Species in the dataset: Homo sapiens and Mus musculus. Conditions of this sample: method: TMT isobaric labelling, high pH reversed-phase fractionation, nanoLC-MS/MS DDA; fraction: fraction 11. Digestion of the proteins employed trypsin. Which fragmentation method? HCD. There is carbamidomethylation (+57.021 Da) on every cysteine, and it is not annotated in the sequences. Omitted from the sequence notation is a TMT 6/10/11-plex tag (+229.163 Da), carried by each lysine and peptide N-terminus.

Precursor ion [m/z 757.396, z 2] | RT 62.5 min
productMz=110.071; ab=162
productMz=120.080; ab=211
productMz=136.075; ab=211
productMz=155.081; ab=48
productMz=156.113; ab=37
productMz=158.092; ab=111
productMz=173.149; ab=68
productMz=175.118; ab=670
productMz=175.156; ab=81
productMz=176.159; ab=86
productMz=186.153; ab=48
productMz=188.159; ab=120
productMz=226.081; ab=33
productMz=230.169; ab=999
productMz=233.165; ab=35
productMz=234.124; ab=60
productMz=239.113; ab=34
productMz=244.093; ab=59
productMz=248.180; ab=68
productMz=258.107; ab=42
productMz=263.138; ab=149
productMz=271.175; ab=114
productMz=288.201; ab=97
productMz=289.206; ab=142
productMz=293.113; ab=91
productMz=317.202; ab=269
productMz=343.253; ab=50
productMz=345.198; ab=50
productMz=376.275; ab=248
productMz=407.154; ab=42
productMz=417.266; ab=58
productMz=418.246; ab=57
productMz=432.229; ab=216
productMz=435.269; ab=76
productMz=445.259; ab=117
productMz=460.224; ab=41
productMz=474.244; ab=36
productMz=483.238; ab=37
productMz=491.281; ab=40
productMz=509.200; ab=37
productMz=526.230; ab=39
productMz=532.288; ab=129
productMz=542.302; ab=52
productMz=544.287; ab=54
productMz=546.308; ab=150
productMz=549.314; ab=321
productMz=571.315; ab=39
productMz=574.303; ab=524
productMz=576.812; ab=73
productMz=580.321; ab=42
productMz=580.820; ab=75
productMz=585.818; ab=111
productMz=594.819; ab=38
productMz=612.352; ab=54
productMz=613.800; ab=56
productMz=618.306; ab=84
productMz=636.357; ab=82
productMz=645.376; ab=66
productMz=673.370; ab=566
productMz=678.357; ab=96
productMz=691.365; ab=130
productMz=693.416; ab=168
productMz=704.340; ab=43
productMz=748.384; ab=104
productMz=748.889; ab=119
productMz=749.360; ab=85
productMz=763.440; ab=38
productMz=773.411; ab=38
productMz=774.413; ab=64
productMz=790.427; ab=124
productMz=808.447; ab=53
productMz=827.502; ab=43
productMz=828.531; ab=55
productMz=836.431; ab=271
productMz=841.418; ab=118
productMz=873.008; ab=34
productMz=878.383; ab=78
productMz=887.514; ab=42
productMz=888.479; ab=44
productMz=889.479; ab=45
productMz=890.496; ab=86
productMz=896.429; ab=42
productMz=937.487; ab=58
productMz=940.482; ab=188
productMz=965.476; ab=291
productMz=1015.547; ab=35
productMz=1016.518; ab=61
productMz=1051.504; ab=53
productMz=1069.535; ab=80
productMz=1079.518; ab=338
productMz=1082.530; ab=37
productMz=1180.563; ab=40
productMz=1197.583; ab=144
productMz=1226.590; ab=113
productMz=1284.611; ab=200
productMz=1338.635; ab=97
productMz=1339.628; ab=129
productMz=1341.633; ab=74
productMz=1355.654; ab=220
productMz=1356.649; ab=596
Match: SQEVYENFLR
P(correct): 0.99
Modified residues: only the fixed ones | Intensity explained: 59% | Order taken from the database: none
Fragment annotation: imm. F 120.08; imm. Y 136.08; y1-NH3 158.09; y1 175.12; internal-EN-H2O 226.08; whole tag 230.17; internal-EN 244.09; internal-QE 258.11; internal-VY 263.14; y2-NH3 271.18; y2 288.20; a1 289.21; internal-YE 293.11; b1 317.20; internal-YEN 407.15; a2 417.27; y3-NH3 418.25; y3 435.27; b2 445.26; y4-NH3 532.29; a3 546.31; y4 549.31; b3 574.30; a4 645.38; b4 673.37; y5 678.36; p-H2O^2 748.38; p-NH3^2 748.89; b5 836.43; y6 841.42; a6 937.49; y7 940.48; b6 965.48; y8 1069.54; b7 1079.52; y9-NH3 1180.56; y9 1197.58; b8 1226.59